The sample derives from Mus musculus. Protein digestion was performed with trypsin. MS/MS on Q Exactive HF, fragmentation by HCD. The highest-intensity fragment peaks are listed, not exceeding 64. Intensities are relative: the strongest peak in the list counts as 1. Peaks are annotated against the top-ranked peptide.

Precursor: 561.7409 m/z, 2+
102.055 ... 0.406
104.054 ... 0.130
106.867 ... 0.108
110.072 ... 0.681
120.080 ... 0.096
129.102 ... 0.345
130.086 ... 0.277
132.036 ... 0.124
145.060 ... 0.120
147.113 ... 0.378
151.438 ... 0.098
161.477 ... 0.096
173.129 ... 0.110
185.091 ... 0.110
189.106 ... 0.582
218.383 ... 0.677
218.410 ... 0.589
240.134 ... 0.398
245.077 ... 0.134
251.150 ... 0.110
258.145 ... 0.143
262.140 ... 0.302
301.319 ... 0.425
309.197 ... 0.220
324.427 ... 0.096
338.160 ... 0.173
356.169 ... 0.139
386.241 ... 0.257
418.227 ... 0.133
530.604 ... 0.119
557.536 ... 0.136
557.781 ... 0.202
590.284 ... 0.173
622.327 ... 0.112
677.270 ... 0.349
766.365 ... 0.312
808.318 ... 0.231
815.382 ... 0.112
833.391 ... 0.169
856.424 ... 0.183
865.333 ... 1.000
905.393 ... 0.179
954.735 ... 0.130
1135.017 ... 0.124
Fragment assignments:
147.113 y1
262.140 y2
677.270 y6
808.318 y7
865.333 y8
145.060 b2
258.145 b3
129.102 y1-H2O
130.086 y1-NH3
240.134 b3-H2O
104.054 imm M
Plausible peptides:
1) GSLGMDQGDDK 99%
Formula: C43H71N13O20S; Calculated mass: 1121.4659 Da; Source protein: Signal-induced proliferation-associated 1-like protein 1 (Sipa1l1, Q8C0T5); Location: 396-406; Species: Mus musculus